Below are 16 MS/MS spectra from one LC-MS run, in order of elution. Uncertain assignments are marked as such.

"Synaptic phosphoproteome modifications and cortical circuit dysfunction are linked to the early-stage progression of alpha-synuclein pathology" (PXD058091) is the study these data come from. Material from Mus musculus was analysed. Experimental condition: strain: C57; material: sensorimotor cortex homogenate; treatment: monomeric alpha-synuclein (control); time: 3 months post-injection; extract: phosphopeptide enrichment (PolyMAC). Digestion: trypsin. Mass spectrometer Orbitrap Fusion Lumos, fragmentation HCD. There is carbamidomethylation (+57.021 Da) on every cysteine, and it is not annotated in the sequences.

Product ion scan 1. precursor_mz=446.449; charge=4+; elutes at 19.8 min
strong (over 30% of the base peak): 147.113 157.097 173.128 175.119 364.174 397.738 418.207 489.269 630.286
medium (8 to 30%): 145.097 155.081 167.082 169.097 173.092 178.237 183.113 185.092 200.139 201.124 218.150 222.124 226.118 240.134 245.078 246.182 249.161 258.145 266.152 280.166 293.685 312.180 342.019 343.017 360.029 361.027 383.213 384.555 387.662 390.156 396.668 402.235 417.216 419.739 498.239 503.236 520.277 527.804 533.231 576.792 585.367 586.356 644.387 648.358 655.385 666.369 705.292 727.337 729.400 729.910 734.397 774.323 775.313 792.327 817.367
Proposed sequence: DHHLSDSYTPPDQDR
Estimated confidence: 99%
Protein's organism: Mus musculus
Assignments: [(630.29, "y5"), (175.12, "y1"), (418.21, "y3"), (364.17, "y6^2"), (774.32, "b7-H2O"), (533.23, "y4"), (727.34, "y6"), (792.33, "b7"), (396.67, "b7^2"), (390.16, "b3"), (503.24, "b4"), (387.66, "b7-H2O^2"), (705.29, "b6")]

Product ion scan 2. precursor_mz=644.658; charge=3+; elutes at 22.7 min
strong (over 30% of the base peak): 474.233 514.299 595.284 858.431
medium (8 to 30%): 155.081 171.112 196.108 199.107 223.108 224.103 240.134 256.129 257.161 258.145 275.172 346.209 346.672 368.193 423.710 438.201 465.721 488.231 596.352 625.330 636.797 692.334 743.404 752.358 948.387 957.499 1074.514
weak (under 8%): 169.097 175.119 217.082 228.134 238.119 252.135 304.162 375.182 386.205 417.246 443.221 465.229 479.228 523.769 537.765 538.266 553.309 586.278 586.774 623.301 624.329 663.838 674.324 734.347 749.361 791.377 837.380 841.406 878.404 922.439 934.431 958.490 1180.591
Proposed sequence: TPGPPSSQGS(-h2o)PVDTQPAAQK
Estimated confidence: 60%
Close rivals: TPGPPS(-h2o)SQGSPVDTQPAAQK - 15%; TPGPPSS(-h2o)QGSPVDTQPAAQK - 15%; none of these - 10%
Too few site-determining ions to place the modification firmly.
Protein's organism: Mus musculus
Assignments (top candidate): [(514.30, "y5"), (858.43, "y8"), (743.40, "y7"), (957.50, "y9"), (346.21, "y3"), (171.11, "a2"), (368.19, "int QPAA"), (199.11, "b2"), (240.13, "int PAA"), (155.08, "int PG"), (258.15, "y2-NH3"), (625.33, "y6-NH3"), (752.36, "b8"), (224.10, "int GS(-h2o)P"), (257.16, "y2-H2O"), (275.17, "y2"), (256.13, "b3"), (1074.51, "b12"), (169.10, "int PA"), (238.12, "b3-H2O"), (841.41, "y8-NH3"), (417.25, "y4"), (228.13, "a3"), (734.35, "b8-H2O"), (217.08, "int DT"), (878.40, "b10"), (252.14, "int PGP"), (1180.59, "y12"), (791.38, "b9-H2O")]

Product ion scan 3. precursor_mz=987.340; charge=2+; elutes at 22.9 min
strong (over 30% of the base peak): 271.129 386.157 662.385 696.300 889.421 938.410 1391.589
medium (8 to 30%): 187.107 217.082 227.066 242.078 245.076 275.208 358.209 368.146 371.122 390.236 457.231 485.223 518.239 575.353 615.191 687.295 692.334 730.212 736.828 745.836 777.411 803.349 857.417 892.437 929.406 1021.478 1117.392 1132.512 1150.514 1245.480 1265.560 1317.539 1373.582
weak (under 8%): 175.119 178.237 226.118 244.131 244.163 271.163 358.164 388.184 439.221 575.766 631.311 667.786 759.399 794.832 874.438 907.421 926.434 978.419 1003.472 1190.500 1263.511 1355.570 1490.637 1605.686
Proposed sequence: SETS(ph)S(ph)NPSS(ph)PEICPNK
Estimated confidence: 20%
Close rivals: SET(ph)SS(ph)NPSS(ph)PEICPNK - 10%; SETSS(ph)NPS(ph)S(ph)PEICPNK - 5%; S(ph)ETSS(ph)NPSS(ph)PEICPNK - 5%; none of these - 60%
Too few site-determining ions to place the modification firmly.
Assignments (top candidate): [(518.24, "y4"), (358.21, "y3"), (857.42, "y7"), (217.08, "b2"), (1190.50, "y10-H2O"), (244.13, "y2-NH3"), (926.43, "y8-H3PO4")]

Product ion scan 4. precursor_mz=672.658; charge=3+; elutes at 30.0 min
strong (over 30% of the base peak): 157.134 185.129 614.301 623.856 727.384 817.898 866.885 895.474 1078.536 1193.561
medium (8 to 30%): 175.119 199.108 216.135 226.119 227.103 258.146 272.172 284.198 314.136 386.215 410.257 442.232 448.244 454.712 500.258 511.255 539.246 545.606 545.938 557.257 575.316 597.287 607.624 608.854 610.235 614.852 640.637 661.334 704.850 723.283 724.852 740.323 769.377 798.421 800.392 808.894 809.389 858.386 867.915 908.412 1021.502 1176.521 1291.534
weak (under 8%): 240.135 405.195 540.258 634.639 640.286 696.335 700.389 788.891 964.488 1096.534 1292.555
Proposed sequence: AIVPESKN(deam)GGS(ph)PALNNNPR
Estimated confidence: 90%
Protein's organism: Mus musculus
Assignments: [(185.13, "b2"), (157.13, "a2"), (817.90, "y16-H3PO4^2"), (614.30, "y5"), (895.47, "y8"), (727.38, "y6"), (866.89, "y16^2"), (1078.54, "y11-H3PO4"), (1193.56, "y12-H3PO4"), (272.17, "y2"), (704.85, "y14-H3PO4^2"), (216.14, "int SK"), (227.10, "int PE"), (557.26, "int PESKN(deam)"), (500.26, "y4"), (199.11, "int PE-CO"), (798.42, "y7"), (1176.52, "y11"), (314.14, "int PES"), (442.23, "int PESK"), (175.12, "y1"), (769.38, "y15-H3PO4^2"), (386.22, "y3"), (448.24, "y8^2"), (284.20, "b3"), (597.29, "y12-H3PO4^2"), (661.33, "y13-H3PO4^2"), (1291.53, "y12"), (964.49, "y9-H3PO4")]

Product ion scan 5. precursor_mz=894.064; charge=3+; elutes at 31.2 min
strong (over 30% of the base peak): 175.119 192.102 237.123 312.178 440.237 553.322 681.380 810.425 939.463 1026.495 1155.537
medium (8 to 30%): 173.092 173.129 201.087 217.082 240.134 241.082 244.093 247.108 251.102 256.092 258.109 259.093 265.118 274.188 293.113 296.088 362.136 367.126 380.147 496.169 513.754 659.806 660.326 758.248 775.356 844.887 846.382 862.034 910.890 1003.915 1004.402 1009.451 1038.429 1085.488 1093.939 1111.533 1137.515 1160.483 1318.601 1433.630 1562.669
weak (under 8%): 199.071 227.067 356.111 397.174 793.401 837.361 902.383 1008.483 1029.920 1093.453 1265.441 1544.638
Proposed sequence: AEGYEKTDDVSEKTS(ph)LADQEEVR via the M+1 peak
Estimated confidence: 40%
Close rivals: AEGYEKTDDVSEKT(ph)SLADQEEVR via the M+1 peak - 25%; AEGY(ph)EKTDDVSEKTSLADQEEVR via the M+1 peak - 10%; AEGYEKTDDVS(ph)EKTSLADQEEVR via the M+1 peak - 5%; none of these - 20%
Too few site-determining ions to place the modification firmly.
Assignments (top candidate): [(175.12, "y1"), (258.11, "b3"), (173.09, "a2"), (660.33, "y5"), (201.09, "b2"), (274.19, "y2"), (775.36, "y6")]

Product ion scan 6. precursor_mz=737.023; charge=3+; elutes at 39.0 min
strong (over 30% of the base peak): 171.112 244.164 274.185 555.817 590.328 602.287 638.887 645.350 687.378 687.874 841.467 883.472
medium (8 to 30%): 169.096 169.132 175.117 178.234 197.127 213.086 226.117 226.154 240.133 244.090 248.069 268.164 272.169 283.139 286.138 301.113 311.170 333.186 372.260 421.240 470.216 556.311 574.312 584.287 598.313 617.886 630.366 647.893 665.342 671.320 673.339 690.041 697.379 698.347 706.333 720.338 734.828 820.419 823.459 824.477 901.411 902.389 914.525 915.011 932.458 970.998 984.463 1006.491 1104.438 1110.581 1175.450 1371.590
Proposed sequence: VADGQISTEVS(ph)EAPVASDKPK via the M+1 peak
Estimated confidence: 85%
Close rivals: VADGQIS(ph)TEVSEAPVASDKPK via the M+1 peak - 5%
Too few site-determining ions to place the modification firmly.
Assignments (top candidate): [(841.47, "y8"), (645.35, "y6"), (244.16, "y2"), (171.11, "b2"), (301.11, "int DGQ"), (598.31, "int PVASDK"), (556.31, "y5-H2O"), (1110.58, "y11-H3PO4"), (823.46, "y8-H2O"), (421.24, "y8^2"), (574.31, "y5"), (820.42, "y16-H3PO4^2"), (226.15, "y2-H2O"), (372.26, "y3"), (268.16, "int APV"), (671.32, "b7"), (286.14, "b3"), (901.41, "b9"), (244.09, "int ADG")]

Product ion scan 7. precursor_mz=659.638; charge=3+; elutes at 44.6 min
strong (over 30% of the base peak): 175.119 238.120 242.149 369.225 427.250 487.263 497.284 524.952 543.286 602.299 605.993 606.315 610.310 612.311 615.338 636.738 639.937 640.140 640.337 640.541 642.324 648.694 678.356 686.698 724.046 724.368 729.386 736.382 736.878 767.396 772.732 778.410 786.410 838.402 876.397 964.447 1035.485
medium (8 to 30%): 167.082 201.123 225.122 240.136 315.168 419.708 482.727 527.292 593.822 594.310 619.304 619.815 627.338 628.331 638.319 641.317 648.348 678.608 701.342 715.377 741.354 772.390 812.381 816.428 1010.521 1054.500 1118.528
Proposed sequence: M(ox)AQALALQAGS(ph)PEDGAPPR via the M+1 peak
Estimated confidence: 98%
Protein's organism: Mus musculus
Assignments: [(369.23, "y3"), (175.12, "y1"), (964.45, "y10-H3PO4"), (602.30, "b6"), (497.28, "y5"), (612.31, "y6"), (1035.49, "y11-H3PO4"), (838.40, "y8"), (715.38, "b7"), (419.71, "y8^2"), (482.73, "y10-H3PO4^2"), (741.35, "y7")]

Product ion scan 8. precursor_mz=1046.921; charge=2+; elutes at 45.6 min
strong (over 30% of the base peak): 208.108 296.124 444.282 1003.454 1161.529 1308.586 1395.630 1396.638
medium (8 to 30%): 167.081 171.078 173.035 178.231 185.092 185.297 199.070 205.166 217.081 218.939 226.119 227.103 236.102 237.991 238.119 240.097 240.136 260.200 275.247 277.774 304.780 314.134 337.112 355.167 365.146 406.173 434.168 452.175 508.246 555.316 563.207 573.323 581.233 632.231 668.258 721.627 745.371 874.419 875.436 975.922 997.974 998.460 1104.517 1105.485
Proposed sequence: ESSS(ph)PESFGTEEGDEPSLK via the M+1 peak
Estimated confidence: 75%
Close rivals: ESS(ph)SPESFGTEEGDEPSLK via the M+1 peak - 20%; ES(ph)SSPESFGTEEGDEPSLK via the M+1 peak - 5%
Too few site-determining ions to place the modification firmly.
Protein's organism: Mus musculus
Assignments (top candidate): [(444.28, "y4"), (1161.53, "y11"), (1308.59, "y12"), (296.12, "int PES-H2O"), (1003.45, "y9"), (1396.64, "y13 iso1"), (1395.63, "y13"), (745.37, "y7"), (874.42, "y8"), (573.32, "y5"), (314.13, "int PES"), (555.32, "y5-H2O"), (1104.52, "y10"), (199.07, "b2-H2O"), (217.08, "b2"), (260.20, "y2")]

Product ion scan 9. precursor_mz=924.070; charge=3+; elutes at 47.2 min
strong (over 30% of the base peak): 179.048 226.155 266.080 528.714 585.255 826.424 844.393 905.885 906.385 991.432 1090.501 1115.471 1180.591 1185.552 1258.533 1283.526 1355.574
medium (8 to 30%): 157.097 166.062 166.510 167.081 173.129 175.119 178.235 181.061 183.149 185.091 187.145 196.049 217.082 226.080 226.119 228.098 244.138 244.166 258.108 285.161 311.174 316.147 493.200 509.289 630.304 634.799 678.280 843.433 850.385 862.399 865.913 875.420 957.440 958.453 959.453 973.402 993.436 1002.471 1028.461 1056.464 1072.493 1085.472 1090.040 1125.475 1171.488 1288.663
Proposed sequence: SRTLS(ph)QSSESGTLPSGPPGHTMEVSC via the M+1 peak
Estimated confidence: 25%
Close rivals: SRTLSQS(ph)SESGTLPSGPPGHTMEVSC via the M+1 peak - 20%; SRTLSQSS(ph)ESGTLPSGPPGHTMEVSC via the M+1 peak - 15%; S(ph)RTLSQSSESGTLPSGPPGHTMEVSC via the M+1 peak - 15%; none of these - 25%
Too few site-determining ions to place the modification firmly.
Assignments (top candidate): [(266.08, "y2"), (1355.57, "y13"), (179.05, "y1"), (528.71, "b9^2"), (1258.53, "y12"), (1283.53, "b12-H2O"), (1171.49, "y11"), (959.45, "b9-H3PO4 iso1"), (958.45, "b9-H3PO4"), (1125.48, "b10-H2O"), (678.28, "y13^2"), (244.14, "b2")]

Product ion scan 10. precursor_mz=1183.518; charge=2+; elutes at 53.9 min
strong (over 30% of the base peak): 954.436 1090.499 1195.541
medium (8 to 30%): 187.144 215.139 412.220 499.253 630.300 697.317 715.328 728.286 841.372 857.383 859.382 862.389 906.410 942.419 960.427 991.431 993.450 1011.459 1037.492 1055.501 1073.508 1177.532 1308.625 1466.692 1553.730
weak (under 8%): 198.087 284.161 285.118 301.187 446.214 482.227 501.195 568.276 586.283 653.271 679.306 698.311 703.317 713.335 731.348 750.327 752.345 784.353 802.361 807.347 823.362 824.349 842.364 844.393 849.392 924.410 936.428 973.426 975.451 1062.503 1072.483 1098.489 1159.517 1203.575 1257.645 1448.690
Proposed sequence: TLS(ph)QSSESGTLPSGPPGHTMEVS
Estimated confidence: 45%
Close rivals: TLSQS(ph)SESGTLPSGPPGHTMEVS - 25%; TLSQSS(ph)ESGTLPSGPPGHTMEVS - 20%
Too few site-determining ions to place the modification firmly.
Protein's organism: Mus musculus
Assignments (top candidate): [(1195.54, "y12"), (954.44, "y9"), (1011.46, "y10"), (1177.53, "y12-H2O"), (942.42, "b19-H2O^2"), (857.38, "y8"), (1073.51, "b11-H3PO4"), (187.14, "a2"), (1308.63, "y13"), (1466.69, "y15"), (215.14, "b2"), (412.22, "b4-H3PO4"), (993.45, "y10-H2O"), (499.25, "b5-H3PO4"), (1553.73, "y16"), (960.43, "b10-H3PO4"), (715.33, "b7-H3PO4"), (859.38, "b9-H3PO4"), (1098.49, "y11"), (1448.69, "y15-H2O"), (936.43, "y9-H2O"), (802.36, "b8-H3PO4"), (284.16, "b3-H3PO4"), (586.28, "b6-H3PO4"), (653.27, "int PGHTME")]

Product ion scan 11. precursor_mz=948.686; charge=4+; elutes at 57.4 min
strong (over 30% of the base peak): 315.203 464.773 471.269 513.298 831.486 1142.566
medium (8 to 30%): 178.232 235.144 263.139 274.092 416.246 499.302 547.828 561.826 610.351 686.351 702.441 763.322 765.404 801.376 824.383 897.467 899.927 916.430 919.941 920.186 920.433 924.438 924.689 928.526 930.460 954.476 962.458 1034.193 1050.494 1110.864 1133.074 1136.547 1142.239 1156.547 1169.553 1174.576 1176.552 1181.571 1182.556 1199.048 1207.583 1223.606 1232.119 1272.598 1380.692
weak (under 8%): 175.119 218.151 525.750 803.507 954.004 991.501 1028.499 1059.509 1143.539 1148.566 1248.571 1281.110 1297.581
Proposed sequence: VYYFNHITNASQWERPS(ph)GGSTVGGSSKN(deam)GQGEPAK
Estimated confidence: 60%
Close rivals: none of these - 40%
Assignments: [(315.20, "y3"), (801.38, "y8"), (920.43, "b7-NH3"), (686.35, "y7"), (263.14, "b2"), (824.38, "b6"), (235.14, "a2"), (1223.61, "b10"), (218.15, "y2"), (1143.54, "y12-NH3")]

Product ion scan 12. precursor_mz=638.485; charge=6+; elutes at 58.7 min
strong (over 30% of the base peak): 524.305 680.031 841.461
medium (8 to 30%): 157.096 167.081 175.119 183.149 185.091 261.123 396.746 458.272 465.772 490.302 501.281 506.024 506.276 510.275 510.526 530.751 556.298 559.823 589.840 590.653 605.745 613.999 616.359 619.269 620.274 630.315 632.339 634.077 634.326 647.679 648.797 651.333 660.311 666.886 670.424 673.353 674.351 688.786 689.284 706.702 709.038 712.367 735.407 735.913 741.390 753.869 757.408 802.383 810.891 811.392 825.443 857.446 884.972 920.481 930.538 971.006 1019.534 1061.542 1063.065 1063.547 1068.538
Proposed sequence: IAKTPSPPEEPS(ph)PLPS(ph)PTASPN(deam)HTLAPASPAPVRPR
Estimated confidence: 80%
Close rivals: none of these - 20%
Assignments: [(680.03, "y20^3"), (841.46, "y16^2"), (524.31, "y10^2"), (1019.53, "y20^2"), (735.91, "y14^2 iso1"), (811.39, "b15^2"), (735.41, "y14^2"), (884.97, "y17^2"), (616.36, "y12^2"), (648.80, "b12-H2O^2"), (920.48, "y18^2"), (614.00, "y18^3"), (559.82, "y11^2"), (971.01, "y19^2"), (647.68, "y19^3"), (175.12, "y1"), (802.38, "b15-H2O^2"), (666.89, "y13^2"), (396.75, "y7^2"), (753.87, "b14-H2O^2")]

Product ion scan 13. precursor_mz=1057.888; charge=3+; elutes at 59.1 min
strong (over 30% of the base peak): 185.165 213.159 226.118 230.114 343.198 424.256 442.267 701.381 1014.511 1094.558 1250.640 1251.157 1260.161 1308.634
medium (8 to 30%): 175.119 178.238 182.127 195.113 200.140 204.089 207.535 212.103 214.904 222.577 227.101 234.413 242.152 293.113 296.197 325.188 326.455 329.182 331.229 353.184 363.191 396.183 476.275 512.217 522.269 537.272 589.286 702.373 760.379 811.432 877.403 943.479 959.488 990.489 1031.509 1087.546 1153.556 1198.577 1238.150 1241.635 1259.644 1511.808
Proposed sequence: VITQIPGATSPGKVET(ph)PSLQKEQPQLSEK via the M+1 peak
Estimated confidence: 40%
Close rivals: VITQIPGATS(ph)PGKVETPSLQKEQPQLSEK via the M+1 peak - 40%; VITQIPGAT(ph)SPGKVETPSLQKEQPQLSEK via the M+1 peak - 10%
Too few site-determining ions to place the modification firmly.
Protein's organism: Mus musculus
Assignments (top candidate): [(230.11, "int GAT"), (701.38, "y6"), (185.17, "a2"), (213.16, "b2"), (442.27, "b4"), (226.12, "int PGA"), (424.26, "b4-H2O"), (343.20, "int ITQ"), (1308.63, "y24^2"), (1511.81, "y13"), (1259.64, "y24-H3PO4^2"), (296.20, "b3-H2O"), (325.19, "int ITQ-H2O"), (476.28, "y4"), (811.43, "y7-H2O"), (212.10, "int GAT-H2O"), (363.19, "y3"), (329.18, "int SLQ")]

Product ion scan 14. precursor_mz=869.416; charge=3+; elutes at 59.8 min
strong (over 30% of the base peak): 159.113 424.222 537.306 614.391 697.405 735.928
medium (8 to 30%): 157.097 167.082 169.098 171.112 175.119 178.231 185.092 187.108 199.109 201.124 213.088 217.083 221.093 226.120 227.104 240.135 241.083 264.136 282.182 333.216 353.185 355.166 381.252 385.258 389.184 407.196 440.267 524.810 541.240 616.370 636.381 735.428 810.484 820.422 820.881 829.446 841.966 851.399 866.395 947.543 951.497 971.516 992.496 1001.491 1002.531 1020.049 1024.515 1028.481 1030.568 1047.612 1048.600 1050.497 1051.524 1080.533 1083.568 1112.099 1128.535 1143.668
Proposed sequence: SVYGVTDETQSQS(ph)PVHIPSQPIR via the M+1 peak
Estimated confidence: 80%
Close rivals: SVYGVTDETQS(ph)QSPVHIPSQPIR via the M+1 peak - 5%; none of these - 15%
Too few site-determining ions to place the modification firmly.
Protein's organism: Mus musculus
Assignments (top candidate): [(697.41, "y6"), (159.11, "a2"), (175.12, "y1"), (1143.67, "y10"), (947.54, "y8"), (169.10, "b2-H2O"), (187.11, "b2"), (810.48, "y7"), (1128.54, "y20^2"), (407.20, "b4"), (385.26, "y3"), (1050.50, "y18^2"), (1001.49, "y18-H3PO4^2"), (389.18, "b4-H2O")]

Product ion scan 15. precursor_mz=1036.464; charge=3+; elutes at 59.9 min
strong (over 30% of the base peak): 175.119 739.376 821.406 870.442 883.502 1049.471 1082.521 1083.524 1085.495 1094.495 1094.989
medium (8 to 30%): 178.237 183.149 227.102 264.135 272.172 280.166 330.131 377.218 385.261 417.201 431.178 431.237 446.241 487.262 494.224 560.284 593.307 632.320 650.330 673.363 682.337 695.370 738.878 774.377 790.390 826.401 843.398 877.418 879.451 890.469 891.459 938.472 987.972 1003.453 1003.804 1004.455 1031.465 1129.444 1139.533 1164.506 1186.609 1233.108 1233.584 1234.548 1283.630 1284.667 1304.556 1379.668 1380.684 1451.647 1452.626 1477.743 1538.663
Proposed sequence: KYSDVEVPASVTGHSFAS(ph)DGDSGTCSPLR via the M+1 peak
Estimated confidence: 85%
Close rivals: none of these - 15%
Protein's organism: Mus musculus
Assignments: [(1094.99, "y22-H3PO4^2 iso1"), (1049.47, "y10"), (1094.50, "y22-H3PO4^2"), (175.12, "y1"), (821.41, "b7"), (877.42, "y8"), (1304.56, "y13-H3PO4"), (1538.66, "y15-H3PO4"), (1031.47, "y10-H2O"), (431.18, "int SDVE"), (494.22, "b4"), (790.39, "y7"), (1451.65, "y14-H3PO4"), (1003.45, "parent-H3PO4^3"), (385.26, "y3"), (1164.51, "y11"), (632.32, "y5")]

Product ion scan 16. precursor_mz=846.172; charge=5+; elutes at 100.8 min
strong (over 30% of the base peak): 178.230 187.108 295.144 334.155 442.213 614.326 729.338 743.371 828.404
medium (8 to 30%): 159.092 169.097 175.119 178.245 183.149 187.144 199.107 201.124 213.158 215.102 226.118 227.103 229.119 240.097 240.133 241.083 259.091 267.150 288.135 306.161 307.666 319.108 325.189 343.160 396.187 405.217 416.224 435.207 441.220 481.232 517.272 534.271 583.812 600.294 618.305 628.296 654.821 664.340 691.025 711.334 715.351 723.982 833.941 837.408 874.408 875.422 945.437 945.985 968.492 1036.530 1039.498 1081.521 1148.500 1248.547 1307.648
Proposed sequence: DVAGAS(ph)WGNVSGEEEEEEDGPAVLVEQLTDSAMEPTGPSR via the M+2 peak
Estimated confidence: 45%
Close rivals: DVAGASWGNVS(ph)GEEEEEEDGPAVLVEQLTDSAMEPTGPSR via the M+2 peak - 35%; none of these - 20%
Too few site-determining ions to place the modification firmly.
Protein's organism: Mus musculus
Assignments (top candidate): [(614.33, "y6"), (187.11, "a2"), (743.37, "y7"), (874.41, "y8"), (307.67, "y6^2"), (343.16, "b4"), (175.12, "y1"), (945.44, "y9"), (1248.55, "y12"), (159.09, "immonium W"), (325.19, "int GPAV"), (517.27, "y5"), (416.22, "y4"), (396.19, "b5-H2O"), (215.10, "b2"), (226.12, "int GPA")]